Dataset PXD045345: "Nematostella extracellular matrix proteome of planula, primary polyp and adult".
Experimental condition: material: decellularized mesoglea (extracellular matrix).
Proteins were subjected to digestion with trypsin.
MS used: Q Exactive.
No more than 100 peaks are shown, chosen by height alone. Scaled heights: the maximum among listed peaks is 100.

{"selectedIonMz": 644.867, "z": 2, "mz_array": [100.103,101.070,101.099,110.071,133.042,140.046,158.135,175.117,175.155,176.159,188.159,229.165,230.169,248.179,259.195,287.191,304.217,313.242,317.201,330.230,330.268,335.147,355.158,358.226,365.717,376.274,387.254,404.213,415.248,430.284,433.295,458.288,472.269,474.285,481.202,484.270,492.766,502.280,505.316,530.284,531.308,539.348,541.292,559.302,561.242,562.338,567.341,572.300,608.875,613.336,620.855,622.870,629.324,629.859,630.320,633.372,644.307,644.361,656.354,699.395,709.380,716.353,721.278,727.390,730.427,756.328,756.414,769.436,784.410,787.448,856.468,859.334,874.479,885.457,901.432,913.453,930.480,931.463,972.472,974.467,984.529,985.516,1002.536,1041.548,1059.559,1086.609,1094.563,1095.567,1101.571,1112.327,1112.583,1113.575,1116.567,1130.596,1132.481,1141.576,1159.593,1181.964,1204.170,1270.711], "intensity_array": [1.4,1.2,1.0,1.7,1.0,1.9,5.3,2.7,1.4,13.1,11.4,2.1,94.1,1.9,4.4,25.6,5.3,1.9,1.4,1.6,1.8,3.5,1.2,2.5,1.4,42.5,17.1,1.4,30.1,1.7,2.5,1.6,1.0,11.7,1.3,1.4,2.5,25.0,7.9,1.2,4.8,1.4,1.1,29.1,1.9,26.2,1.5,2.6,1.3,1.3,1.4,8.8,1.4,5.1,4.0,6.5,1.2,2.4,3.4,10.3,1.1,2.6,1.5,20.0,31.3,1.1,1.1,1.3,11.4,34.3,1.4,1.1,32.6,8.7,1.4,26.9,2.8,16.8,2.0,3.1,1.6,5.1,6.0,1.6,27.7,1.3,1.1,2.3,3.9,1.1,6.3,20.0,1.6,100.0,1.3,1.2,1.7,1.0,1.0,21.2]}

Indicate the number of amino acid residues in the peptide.
It has 9 residues.

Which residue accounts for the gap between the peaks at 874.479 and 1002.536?
The peaks are 128.057 apart, matching glutamine (Q) with residue mass 128.059.

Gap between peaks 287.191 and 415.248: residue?
The spacing of 128.057 matches glutamine (Q), whose residue mass is 128.059.

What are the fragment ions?
imm. Q 101.070, whole tag 230.169, a1 259.195, b1 287.191, PAGE internal 355.158, y5++ 365.717, y1 376.274, a2 387.254, b2 415.248, a3 474.285, b3-H2O 484.270, y8-H2O++ 492.766, b3 502.280, y2 505.316, a4 531.308, b4-H2O 541.292, b4 559.302, y3 562.338, y4 633.372, b5 656.354, a6 699.395, b6-H2O 709.380, b6 727.390, y5 730.427, a7 756.414, y6-H2O 769.436, b7 784.410, y6 787.448, y7-H2O 856.468, y7 874.479, a8 885.457, b8 913.453, y8-H2O 984.529, y8-NH3 985.516, y8 1002.536

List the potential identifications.
[TMT6plex]-GQSGPAGEK[TMT6plex] (firm)

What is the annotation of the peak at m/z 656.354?
m/z 656.354: b5, the first 5 residues (GQSGP), charge 1+.

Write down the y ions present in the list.
y1, y2, y3, y4, y5, y6, y7 and y8.

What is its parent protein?
Fibrillar collagen NC1 domain-containing protein (NEMVEDRAFT_v1g80945, A7RG67), residues 304 to 312.